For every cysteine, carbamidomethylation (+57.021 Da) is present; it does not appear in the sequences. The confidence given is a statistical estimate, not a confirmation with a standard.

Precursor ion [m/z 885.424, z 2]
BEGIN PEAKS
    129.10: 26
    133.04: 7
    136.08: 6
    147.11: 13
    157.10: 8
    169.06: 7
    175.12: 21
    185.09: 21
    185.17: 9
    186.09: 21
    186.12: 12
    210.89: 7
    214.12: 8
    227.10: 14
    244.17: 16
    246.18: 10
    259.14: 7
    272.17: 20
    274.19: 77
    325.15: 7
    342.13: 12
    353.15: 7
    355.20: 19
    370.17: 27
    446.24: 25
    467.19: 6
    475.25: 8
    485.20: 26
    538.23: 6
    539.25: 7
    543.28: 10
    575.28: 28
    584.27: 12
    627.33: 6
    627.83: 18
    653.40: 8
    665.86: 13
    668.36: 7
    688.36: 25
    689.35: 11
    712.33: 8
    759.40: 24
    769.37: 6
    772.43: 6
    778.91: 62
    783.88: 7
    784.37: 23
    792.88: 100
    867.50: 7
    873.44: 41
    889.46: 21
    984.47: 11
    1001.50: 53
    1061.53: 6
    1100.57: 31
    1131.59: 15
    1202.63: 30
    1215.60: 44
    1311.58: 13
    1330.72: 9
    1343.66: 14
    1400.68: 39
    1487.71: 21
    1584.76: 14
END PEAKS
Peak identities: 175.12 is y1; 274.19 is y2; 446.24 is y4; 575.28 is y5; 688.36 is y6; 759.40 is y7; 873.44 is y8; 1001.50 is y9; 1100.57 is y10; 1215.60 is y11; 1343.66 is y12; 1400.68 is y13; 1487.71 is y14; 1584.76 is y15; 792.88 is y15++; 186.09 is b2; 370.17 is b4; 984.47 is y9-NH3; 783.88 is y15-H2O++; 784.37 is y15-NH3++; 169.06 is b2-NH3; 353.15 is b4-NH3; 538.23 is b6-NH3; 157.10 is internal-PS-CO; 185.09 is internal-PS; 485.20 is internal-PSGQD; 584.27 is internal-PSGQDV
ID: ANPSGQDVQNALEGDVR [0.99]
Calculated mass: 1768.8340 Da | Bonds covered: 14 of 16 | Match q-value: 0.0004 | Source protein: Uncharacterized protein LOC116290605 isoform X1 (LOC116290605, A0A6P8HLL6) | Location: 688-704 | Measured neutral mass: 1768.833 Da | Residues whose order the peaks leave open: A1-N2, G14-D15

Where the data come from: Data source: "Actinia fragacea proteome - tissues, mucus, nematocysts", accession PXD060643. Sample origin: Actinia fragacea. Sample conditions: extract: SDT buffer protein extract, trypsin digest. enzyme=trypsin. MS instrument: Q Exactive HF | fragmentation: HCD.